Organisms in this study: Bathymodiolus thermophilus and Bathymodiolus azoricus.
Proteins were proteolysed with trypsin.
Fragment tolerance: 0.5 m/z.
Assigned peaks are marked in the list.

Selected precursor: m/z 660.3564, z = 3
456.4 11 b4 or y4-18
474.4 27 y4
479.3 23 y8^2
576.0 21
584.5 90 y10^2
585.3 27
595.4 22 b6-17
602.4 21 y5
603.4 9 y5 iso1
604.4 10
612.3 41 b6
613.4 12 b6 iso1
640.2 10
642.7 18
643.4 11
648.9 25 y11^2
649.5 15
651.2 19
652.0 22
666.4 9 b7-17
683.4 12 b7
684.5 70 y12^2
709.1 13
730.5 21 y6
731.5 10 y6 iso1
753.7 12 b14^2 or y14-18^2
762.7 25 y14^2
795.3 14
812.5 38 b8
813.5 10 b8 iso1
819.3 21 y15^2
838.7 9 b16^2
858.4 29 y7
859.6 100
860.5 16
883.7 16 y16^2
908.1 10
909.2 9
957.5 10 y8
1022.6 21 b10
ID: VNELGVAEPIVQQQGLER (prob. 99%)
Monoisotopic mass: 1978.0484 Da
Intensity explained: 65%
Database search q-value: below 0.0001
Observed mass: 1978.047 Da
Residues the ladder does not order: V1-N2, G5-V6, P9-I10, G15-L16, E17-R18